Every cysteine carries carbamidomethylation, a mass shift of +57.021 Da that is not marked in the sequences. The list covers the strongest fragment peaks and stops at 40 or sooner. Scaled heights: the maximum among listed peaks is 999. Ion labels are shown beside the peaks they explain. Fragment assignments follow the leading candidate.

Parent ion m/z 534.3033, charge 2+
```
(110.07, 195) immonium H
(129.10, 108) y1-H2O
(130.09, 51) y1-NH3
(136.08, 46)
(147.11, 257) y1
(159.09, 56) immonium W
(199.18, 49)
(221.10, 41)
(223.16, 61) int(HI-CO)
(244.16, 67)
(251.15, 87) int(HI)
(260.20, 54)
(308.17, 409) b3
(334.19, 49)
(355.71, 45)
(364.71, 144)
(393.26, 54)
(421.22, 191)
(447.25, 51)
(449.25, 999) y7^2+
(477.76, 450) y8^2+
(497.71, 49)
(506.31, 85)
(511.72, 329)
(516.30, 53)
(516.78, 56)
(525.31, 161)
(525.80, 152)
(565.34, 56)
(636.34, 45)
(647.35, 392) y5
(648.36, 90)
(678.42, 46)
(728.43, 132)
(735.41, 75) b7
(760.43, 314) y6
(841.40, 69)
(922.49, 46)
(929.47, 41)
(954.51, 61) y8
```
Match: LGHILNSWK
Posterior probability: 99%
Other candidates: none
Share of listed intensity explained: 61%; Bond coverage: 6 of 8; Residues whose order the peaks leave open: L5-S7

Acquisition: The peptide ions were fragmented by HCD. The sample consists of synthetic peptides.